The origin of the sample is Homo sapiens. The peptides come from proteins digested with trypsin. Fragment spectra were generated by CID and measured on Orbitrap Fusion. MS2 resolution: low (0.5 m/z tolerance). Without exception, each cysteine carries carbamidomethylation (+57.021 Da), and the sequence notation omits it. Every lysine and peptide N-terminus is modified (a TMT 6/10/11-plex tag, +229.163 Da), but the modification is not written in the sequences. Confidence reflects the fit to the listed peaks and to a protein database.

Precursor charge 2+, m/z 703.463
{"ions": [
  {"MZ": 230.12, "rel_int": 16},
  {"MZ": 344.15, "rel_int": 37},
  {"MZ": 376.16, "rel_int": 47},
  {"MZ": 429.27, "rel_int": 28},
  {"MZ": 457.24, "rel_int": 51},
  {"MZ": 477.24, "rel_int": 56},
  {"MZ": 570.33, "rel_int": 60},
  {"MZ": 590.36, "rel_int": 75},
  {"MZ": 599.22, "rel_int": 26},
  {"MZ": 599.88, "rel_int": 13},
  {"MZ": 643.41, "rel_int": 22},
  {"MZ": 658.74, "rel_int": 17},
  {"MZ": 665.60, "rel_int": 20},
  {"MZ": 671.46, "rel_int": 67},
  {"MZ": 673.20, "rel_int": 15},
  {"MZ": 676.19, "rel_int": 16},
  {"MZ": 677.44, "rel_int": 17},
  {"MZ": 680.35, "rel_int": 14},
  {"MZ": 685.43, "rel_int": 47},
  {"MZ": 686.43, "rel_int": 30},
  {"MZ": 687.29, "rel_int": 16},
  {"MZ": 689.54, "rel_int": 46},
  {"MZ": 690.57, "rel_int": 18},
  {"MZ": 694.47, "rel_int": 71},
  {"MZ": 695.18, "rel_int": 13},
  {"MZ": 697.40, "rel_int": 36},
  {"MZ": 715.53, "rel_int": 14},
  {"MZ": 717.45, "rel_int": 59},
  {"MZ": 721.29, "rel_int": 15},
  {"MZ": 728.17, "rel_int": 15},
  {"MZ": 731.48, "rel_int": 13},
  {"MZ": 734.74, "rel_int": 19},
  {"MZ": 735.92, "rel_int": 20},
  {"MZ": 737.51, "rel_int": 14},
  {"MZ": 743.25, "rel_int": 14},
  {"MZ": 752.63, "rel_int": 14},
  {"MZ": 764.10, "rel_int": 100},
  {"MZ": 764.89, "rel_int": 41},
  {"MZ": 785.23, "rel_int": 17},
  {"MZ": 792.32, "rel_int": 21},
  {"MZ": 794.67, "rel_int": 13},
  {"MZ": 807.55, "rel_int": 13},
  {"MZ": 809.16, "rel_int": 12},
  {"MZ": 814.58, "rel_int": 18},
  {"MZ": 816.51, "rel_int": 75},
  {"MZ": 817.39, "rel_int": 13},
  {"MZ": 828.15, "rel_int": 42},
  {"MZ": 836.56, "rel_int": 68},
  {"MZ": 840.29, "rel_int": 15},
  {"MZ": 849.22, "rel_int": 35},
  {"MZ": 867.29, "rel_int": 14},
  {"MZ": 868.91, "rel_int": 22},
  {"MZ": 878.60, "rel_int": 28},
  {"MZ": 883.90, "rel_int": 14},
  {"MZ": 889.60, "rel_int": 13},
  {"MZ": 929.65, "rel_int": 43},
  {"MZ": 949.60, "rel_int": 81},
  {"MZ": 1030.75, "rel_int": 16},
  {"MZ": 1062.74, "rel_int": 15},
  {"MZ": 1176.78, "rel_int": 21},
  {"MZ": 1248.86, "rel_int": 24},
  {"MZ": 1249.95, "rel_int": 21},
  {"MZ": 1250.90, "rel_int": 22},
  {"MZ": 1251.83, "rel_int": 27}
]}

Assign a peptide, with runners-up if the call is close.
NILFVITK (0.99)

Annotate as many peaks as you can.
[(344.15, "b1"), (376.16, "y1"), (429.27, "a2"), (457.24, "b2"), (477.24, "y2"), (570.33, "b3"), (590.36, "y3"), (689.54, "y4"), (690.57, "y4 isotope"), (694.47, "precursor-H2O++"), (717.45, "b4"), (816.51, "b5"), (817.39, "b5 isotope"), (836.56, "y5"), (929.65, "b6"), (949.60, "y6"), (1030.75, "b7"), (1062.74, "y7")]

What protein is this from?
Nascent polypeptide-associated complex subunit alpha (NACA, Q13765), residues 101 to 108 (other genes whose proteins hold it: 2).

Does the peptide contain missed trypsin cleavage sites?
Zero missed sites.

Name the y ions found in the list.
y1, y2, y3, y4, y5, y6 and y7.